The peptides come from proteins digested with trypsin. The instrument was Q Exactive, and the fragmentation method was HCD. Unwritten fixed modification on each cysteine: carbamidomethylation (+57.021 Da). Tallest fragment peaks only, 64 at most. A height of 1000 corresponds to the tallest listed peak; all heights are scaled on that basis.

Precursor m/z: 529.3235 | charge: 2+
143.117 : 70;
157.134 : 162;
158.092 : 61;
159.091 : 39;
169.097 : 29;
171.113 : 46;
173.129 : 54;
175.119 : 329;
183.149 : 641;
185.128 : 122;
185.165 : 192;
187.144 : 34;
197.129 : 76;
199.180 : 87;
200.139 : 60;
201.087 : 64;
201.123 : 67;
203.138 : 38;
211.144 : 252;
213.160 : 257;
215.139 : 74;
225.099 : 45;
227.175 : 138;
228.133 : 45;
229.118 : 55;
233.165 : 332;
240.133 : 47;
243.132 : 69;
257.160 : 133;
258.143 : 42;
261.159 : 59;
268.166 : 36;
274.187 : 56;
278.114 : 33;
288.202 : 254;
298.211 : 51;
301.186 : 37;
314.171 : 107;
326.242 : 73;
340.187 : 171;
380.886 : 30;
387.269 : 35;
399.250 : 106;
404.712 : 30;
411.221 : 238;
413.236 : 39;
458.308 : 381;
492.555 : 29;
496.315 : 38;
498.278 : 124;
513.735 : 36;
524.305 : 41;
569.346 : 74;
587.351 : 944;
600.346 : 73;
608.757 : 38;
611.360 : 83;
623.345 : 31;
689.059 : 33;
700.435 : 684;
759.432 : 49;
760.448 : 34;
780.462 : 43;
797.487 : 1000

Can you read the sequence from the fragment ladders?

Precursor record: m/z 529.3235 | charge 2+ | neutral mass 1056.632 Da.

y series read C-terminus first; origin at water plus a proton (19.018):
y1 175.119: +156.101 = R
y2 274.187: +99.068 = V
y3 387.269: +113.082 = L/I
y4 458.308: +71.039 = A
y5 587.351: +129.043 = E
y6 700.435: +113.084 = L/I
y7 797.487: +97.052 = P
Interval from the last y ion to the full peptide (MH+): 260.15 = a gap that may be F + L/I (this step gives no order)

Reading, N- to C-terminus: [260.15]PLEALVR (unresolved stretches are given as masses). Each L may be isoleucine.

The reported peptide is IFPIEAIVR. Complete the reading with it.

260.15 = IF (calculated 260.152)
Total: 1056.633 Da calculated, 1056.632 Da from the precursor.

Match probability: 0.99
Annotation:
| m/z | ion |
|---|---|
| 157.13 | internal-AI-CO |
| 158.09 | y1-NH3 |
| 175.12 | y1 |
| 183.15 | internal-PI-CO |
| 185.13 | internal-AI |
| 185.17 | internal-IV-CO |
| 201.09 | internal-EA |
| 211.14 | internal-PI |
| 213.16 | internal-IV |
| 215.14 | internal-IE-CO |
| 233.17 | a2 |
| 243.13 | internal-IE |
| 257.16 | y2-NH3 |
| 261.16 | b2 |
| 274.19 | y2 |
| 314.17 | internal-IEA |
| 340.19 | internal-PIE |
| 387.27 | y3 |
| 399.25 | y7++ |
| 411.22 | internal-PIEA |
| 413.24 | internal-EAIV |
| 458.31 | y4 |
| 524.31 | internal-PIEAI |
| 587.35 | y5 |
| 700.44 | y6 |
| 780.46 | y7-NH3 |
| 797.49 | y7 |